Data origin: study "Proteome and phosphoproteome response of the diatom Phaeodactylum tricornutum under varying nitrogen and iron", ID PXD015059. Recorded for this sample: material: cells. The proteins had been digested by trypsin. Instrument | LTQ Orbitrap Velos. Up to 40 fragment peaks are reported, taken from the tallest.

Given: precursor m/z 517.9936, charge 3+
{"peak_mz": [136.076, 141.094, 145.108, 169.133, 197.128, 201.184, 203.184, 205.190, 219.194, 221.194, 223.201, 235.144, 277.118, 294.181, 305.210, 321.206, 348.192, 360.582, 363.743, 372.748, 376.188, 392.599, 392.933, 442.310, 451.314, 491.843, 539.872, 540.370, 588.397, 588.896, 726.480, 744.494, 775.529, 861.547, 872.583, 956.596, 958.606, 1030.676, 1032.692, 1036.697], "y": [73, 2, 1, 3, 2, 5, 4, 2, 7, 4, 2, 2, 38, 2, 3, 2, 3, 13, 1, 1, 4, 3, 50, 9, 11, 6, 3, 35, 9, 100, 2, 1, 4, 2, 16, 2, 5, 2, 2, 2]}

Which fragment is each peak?
451.314 = y1+, 442.310 = y2++, 491.843 = y3++, 540.370 = y4++, 588.896 = y5++, 392.933 = y5+++, 277.118 = b2+, 376.188 = b3+, 348.192 = a3+, 169.133 = internal VP-CO, 197.128 = internal VP, 294.181 = internal VPP, 726.480 = internal PPVK[iTRAQ8plex], 136.076 = Imm-Y, 305.210 = whole tag

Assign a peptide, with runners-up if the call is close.
[Acetyl]-AYVPPVK[iTRAQ8plex]K[iTRAQ8plex]
Reliability: confident, 99%